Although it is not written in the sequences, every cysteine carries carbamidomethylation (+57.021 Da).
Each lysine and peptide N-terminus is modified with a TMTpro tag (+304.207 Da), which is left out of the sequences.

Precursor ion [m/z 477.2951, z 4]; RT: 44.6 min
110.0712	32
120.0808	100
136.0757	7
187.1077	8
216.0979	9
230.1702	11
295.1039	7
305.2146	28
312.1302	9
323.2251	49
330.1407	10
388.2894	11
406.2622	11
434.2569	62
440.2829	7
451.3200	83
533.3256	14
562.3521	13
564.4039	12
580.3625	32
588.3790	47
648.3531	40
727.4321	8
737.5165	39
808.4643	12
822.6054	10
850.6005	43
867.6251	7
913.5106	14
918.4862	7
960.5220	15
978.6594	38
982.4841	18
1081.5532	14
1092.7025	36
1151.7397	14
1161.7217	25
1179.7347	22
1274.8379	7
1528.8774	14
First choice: KIQNSFEK (0.99)
Modifications: only the fixed ones | Elemental formula: C68[13C]21H147N15[15N]6O23 | Calculated mass: 1905.1505 Da | Mass error: +0.4 ppm | Backbone bonds with an ion: 7 of 7 | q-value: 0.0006 | Taxon: Rattus norvegicus | Observed mass: 1905.151 Da
Annotation: 120.0808 is imm(F), 451.3200 is y1, 850.6005 is b2, 737.5165 is b1, 978.6594 is b3, 1092.7025 is b4, 580.3625 is y2, 305.2146 is tag ion, 1161.7217 is b5-H2O, 1179.7347 is b5, 1151.7397 is a5, 562.3521 is y2-H2O, 330.1407 is QNS internal, 822.6054 is a2, 312.1302 is QNS-H2O internal, 727.4321 is y3

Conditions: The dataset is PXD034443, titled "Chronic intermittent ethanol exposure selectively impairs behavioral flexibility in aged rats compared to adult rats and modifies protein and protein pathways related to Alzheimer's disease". The sample was taken from Rattus norvegicus. Sample conditions: material: hippocampus; time: young adult (8 weeks old at start); tmt mix: ethanol gavage and water gavage rats; fraction: 15. Peptides were generated by digestion with trypsin. Acquisition was done on Q Exactive HF.